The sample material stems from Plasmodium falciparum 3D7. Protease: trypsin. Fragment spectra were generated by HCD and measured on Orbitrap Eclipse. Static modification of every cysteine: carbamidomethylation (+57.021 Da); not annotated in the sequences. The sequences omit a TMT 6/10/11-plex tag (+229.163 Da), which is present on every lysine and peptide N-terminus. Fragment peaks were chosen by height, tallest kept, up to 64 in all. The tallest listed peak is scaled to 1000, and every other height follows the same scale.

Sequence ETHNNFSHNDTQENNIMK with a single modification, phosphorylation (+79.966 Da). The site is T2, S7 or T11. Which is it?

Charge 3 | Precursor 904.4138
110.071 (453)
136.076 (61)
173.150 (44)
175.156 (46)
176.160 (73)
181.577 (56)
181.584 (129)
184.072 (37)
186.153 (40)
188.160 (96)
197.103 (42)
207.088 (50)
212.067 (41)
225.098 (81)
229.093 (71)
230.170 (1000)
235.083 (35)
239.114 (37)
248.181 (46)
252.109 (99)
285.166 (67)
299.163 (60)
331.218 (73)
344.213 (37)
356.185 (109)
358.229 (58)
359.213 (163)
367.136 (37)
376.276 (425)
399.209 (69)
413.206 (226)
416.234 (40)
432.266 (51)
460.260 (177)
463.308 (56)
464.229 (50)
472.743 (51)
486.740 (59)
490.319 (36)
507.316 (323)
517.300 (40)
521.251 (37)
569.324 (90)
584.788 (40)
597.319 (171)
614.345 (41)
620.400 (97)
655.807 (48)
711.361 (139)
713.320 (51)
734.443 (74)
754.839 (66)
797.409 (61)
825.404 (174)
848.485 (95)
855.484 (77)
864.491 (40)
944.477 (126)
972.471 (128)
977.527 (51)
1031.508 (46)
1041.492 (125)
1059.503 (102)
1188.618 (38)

The signal assigned to b9^2 at 655.807, b10^2 at 713.320 and b7 at 1059.503 is compatible with T11 and not with S7. Supporting ion data: b5^2 at 413.206, b2 at 460.260 and b5 at 825.404. Fit: T11, not T2. Modified at T11: ETHNNFSHNDT[Phospho]QENNIMK.

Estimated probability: 99%
Fragment matches: 110.07 [immonium H] | 197.10 [int(SH-CO)] | 207.09 [int(SH-H2O)] | 225.10 [int(SH)] | 229.09 [int(NN)] | 230.17 [intact tag] | 239.11 [int(TH)] | 252.11 [int(HN)] | 299.16 [b3^2] | 331.22 [a1] | 356.19 [b4^2] | 359.21 [b1] | 367.14 [int(HND)] | 376.28 [y1] | 413.21 [b5^2] | 416.23 [y5-NH3^2] | 432.27 [a2] | 460.26 [b2] | 486.74 [b6^2] | 507.32 [y2] | 521.25 [b7-H2O^2] | 569.32 [a3] | 597.32 [b3] | 620.40 [y3] | 655.81 [b9^2] | 711.36 [b4] | 713.32 [b10^2] | 734.44 [y4] | 754.84 [b11-H3PO4^2] | 797.41 [a5] | 825.40 [b5] | 848.49 [y5] | 944.48 [a6] | 972.47 [b6] | 977.53 [y6] | 1031.51 [a7] | 1041.49 [b7-H2O] | 1059.50 [b7] | 1188.62 [y8-H3PO4]